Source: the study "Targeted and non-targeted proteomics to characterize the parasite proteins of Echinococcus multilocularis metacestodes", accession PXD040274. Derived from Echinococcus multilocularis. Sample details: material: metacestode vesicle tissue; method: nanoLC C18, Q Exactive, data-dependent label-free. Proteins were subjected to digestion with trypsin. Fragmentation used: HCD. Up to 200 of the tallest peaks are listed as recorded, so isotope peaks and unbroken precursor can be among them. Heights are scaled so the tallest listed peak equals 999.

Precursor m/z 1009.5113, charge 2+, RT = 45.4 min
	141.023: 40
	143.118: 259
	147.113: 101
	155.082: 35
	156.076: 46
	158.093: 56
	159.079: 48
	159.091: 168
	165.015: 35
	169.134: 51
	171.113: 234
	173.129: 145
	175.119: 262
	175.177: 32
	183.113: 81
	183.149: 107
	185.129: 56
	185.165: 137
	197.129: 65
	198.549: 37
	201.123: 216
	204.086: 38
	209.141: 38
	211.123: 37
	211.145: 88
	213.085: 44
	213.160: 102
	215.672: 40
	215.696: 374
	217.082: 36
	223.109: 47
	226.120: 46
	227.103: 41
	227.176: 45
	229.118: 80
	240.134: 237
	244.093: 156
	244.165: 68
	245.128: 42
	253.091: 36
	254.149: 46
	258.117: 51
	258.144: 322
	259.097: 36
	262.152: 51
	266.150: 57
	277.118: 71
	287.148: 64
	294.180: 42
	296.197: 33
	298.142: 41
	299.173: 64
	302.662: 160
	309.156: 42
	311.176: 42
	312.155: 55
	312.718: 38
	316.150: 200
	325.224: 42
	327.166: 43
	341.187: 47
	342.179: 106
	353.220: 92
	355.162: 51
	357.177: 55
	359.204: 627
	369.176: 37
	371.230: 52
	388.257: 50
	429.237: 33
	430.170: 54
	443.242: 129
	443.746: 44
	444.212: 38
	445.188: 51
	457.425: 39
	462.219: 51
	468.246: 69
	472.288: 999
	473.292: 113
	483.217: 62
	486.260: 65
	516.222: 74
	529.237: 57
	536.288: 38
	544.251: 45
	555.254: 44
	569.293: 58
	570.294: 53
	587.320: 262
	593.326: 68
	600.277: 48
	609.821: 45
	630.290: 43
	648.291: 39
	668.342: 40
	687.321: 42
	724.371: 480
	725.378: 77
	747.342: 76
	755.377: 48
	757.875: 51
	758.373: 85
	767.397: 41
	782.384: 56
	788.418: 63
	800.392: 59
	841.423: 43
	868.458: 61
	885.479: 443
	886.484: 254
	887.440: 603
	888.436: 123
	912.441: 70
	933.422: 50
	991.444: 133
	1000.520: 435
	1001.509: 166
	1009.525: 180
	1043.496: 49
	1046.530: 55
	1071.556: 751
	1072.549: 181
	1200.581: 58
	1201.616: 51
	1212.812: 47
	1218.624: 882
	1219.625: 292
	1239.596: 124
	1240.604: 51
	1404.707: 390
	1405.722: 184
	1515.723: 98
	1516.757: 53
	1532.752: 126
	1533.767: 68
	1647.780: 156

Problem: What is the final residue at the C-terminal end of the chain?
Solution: Arginine, symbol R.

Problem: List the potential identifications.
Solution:
1) GLSLDQWFALYHDLPSR | near certain

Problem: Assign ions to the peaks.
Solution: 143.118 -> a2 | 158.093 -> y1-NH3 | 159.091 -> Imm-W | 171.113 -> b2 | 173.129 -> internal LS-CO | 175.119 -> y1 | 183.113 -> internal LS-H2O | 183.149 -> internal LP-CO | 185.129 -> internal AL | 201.123 -> internal LS | 211.145 -> internal LP | 229.118 -> internal LD | 240.134 -> b3-H2O | 244.093 -> internal DQ | 245.128 -> y2-NH3 | 258.144 -> b3 | 262.152 -> y2 | 298.142 -> internal SLD-H2O | 316.150 -> internal SLD | 342.179 -> y3-NH3 | 353.220 -> b4-H2O | 357.177 -> internal LDQ | 359.204 -> y3 | 371.230 -> b4 | 429.237 -> internal LSLD | 430.170 -> internal DQW | 444.212 -> internal SLDQ | 468.246 -> b5-H2O | 472.288 -> y4 | 473.292 -> y4 isotope | 486.260 -> b5 | 529.237 -> internal LYHD | 536.288 -> y9++ | 587.320 -> y5 | 609.821 -> y10++ | 724.371 -> y6 | 725.378 -> y6 isotope | 757.875 -> y12-H2O++ | 758.373 -> y12-NH3++ | 782.384 -> b7-H2O | 800.392 -> b7 | 887.440 -> y7 | 888.436 -> y7 isotope | 1000.520 -> y8 | 1071.556 -> y9 | 1201.616 -> y10-NH3 | 1218.624 -> y10 | 1219.625 -> y10 isotope | 1404.707 -> y11 | 1405.722 -> y11 isotope | 1515.723 -> y12-NH3 | 1532.752 -> y12 | 1533.767 -> y12 isotope | 1647.780 -> y13

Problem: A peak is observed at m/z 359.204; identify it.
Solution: That peak, m/z 359.204, is y3: the last 3 residues (PSR), charge 1+.

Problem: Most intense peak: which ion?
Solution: The ion at m/z 472.288 is y4, corresponding to the last 4 residues (LPSR), charge 1+.

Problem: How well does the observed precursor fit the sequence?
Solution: Referenced to the computed m/z of 1009.5102, the error is +1.1 ppm.